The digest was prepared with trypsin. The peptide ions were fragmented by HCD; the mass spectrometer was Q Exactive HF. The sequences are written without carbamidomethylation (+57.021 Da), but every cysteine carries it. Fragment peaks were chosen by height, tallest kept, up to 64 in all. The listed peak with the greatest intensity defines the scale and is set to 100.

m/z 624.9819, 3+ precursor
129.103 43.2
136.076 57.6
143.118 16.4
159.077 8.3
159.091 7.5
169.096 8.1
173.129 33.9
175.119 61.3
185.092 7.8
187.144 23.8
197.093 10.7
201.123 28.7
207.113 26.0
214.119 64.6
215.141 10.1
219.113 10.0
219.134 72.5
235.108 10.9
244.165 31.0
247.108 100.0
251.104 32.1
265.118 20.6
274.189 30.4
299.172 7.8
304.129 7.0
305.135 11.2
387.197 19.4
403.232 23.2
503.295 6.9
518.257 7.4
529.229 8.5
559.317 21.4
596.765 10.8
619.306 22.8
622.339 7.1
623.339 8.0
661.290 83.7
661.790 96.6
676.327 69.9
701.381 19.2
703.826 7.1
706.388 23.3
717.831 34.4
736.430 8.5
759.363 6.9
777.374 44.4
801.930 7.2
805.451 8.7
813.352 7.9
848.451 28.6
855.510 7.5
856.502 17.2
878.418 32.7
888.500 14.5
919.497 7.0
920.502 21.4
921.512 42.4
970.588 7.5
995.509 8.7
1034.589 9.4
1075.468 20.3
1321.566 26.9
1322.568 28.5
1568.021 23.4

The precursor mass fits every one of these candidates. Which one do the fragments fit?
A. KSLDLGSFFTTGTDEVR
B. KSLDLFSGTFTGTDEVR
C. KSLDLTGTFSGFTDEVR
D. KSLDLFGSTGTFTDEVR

Option A. Number of matched b and y ions: 11 for A, 8 for B, 5 for C and 6 for D.

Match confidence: confident
Fragment ions: y1 (175.119), y2 (274.189), y3 (403.232), y4 (518.257), y5 (619.306), y6 (676.327), b7 (701.381), y7-H2O (759.363), y7 (777.374), b8 (848.451), y8 (878.418), b9 (995.509)